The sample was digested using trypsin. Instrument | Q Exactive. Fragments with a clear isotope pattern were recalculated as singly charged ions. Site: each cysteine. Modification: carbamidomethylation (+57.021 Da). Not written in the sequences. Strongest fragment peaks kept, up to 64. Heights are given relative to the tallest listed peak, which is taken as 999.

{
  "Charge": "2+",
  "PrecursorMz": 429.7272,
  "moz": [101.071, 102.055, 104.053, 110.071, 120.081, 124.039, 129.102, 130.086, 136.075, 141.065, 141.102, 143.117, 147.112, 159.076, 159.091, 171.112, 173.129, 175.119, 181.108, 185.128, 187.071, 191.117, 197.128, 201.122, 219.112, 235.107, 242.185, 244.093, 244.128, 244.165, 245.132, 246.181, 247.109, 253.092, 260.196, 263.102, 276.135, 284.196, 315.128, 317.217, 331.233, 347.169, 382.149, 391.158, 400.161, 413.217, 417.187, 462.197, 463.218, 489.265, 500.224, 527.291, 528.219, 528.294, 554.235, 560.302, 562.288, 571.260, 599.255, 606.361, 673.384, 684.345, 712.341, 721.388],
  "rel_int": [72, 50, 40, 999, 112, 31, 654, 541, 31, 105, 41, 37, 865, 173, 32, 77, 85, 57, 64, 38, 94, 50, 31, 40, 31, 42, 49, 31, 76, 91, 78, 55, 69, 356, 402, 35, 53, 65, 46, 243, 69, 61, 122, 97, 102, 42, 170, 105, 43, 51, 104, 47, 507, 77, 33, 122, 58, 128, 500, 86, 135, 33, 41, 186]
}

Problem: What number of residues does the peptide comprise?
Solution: The peptide has 7 residues.

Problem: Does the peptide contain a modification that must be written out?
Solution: No, there is none to report.

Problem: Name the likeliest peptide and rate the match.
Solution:
1) HDFQALK 0.99

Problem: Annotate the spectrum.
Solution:
147.112	y1 +K
260.196	y2 +L
331.233	y3 +A
606.361	y5 +FQ
721.388	y6 +D
253.092	b2 +HD
400.161	b3 +F
528.219	b4 +Q
599.255	b5 +A
712.341	b6 +L
129.102	y1-H2O
130.086	y1-NH3
242.185	y2-H2O
382.149	b3-H2O
500.224	a4
571.260	a5
684.345	a6
185.128	AL internal
235.107	DF-CO internal
263.102	DF internal
276.135	FQ internal
347.169	FQA internal
391.158	DFQ internal
462.197	DFQA internal
101.071	immonium Q
110.071	immonium H
120.081	immonium F

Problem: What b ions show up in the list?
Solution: b2, b3, b4, b5 and b6.

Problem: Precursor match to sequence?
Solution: A theoretical m/z of 429.7271 puts the error at +0.3 ppm.